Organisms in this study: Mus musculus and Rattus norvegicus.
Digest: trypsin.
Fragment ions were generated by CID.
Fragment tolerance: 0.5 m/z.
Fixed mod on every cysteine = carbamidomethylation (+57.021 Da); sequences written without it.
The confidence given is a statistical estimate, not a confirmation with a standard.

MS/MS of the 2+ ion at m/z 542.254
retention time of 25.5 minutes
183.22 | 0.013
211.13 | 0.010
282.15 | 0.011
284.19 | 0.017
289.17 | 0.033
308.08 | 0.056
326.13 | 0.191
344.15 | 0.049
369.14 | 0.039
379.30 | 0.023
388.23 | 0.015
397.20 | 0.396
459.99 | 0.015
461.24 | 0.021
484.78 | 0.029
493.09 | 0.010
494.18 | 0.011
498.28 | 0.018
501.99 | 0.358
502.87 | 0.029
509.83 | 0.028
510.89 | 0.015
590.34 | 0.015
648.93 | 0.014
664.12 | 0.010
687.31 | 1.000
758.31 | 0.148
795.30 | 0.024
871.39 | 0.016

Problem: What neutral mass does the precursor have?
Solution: With 1.00728 as the proton mass, (m/z − 1.00728) × 2 = 1082.493 Da.

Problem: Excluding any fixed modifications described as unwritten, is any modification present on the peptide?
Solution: Negative.

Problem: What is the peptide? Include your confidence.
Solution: DPLAPEGDNR, confident, 99%

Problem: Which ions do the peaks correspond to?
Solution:
m/z 289.17: y2
m/z 308.08: b3-H2O
m/z 326.13: b3
m/z 344.15: y6++
m/z 369.14: a4
m/z 379.30: b4-H2O
m/z 397.20: b4
m/z 461.24: y4
m/z 484.78: y9++
m/z 687.31: y6
m/z 758.31: y7
m/z 795.30: b8

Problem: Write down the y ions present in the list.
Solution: y2, y4, y6, y7 and y9.